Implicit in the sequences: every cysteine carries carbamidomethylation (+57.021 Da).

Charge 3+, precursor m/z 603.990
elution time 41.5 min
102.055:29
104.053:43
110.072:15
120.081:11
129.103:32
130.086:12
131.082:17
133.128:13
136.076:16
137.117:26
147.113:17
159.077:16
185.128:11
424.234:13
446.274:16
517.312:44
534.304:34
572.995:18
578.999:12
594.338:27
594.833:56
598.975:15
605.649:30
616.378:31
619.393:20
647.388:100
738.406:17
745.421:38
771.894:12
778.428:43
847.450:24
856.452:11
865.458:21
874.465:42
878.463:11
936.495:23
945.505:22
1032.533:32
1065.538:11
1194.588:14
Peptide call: RIYTIMSAEEVANGKK [99%]
Elemental formula: C78H132N22O25S; Calculated monoisotopic mass: 1808.9455 Da; Intensity explained: 71%; From protein: CCR4-NOT transcription complex subunit 6-like (CNOT6L, Q96LI5); Protein positions: 18-33; Organism: Homo sapiens; Neutral mass: 1808.948 Da; Residues whose order the peaks leave open: R1-T4, N13-K15
Labelled peaks: b5 = 647.388, y5 = 517.312, immonium M = 104.053, b6 = 778.428, y8 = 874.465, y7 = 745.421, b4 = 534.304, y10 = 1032.533, y1-H2O = 129.103, y6 = 616.378, immonium E = 102.055, b7-H2O = 847.450, b8 = 936.495, y9 = 945.505, b7 = 865.458, a5 = 619.393, int. SA-CO = 131.082, y1 = 147.113, immonium Y = 136.076, int. SA = 159.077, y4 = 446.274, b10 = 1194.588, y1-NH3 = 130.086, y8-H2O = 856.452, b9 = 1065.538

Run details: Organism: Homo sapiens. Recorded for this sample: extract: whole proteome; method: triplex SILAC (light/medium/heavy), basic reversed-phase fractionation, Q Exactive; silac mix: light DMSO, medium lenalidomide 1 uM, heavy lenalidomide 10 uM; fraction: 07. Digest: trypsin. Peptide fragmentation: HCD.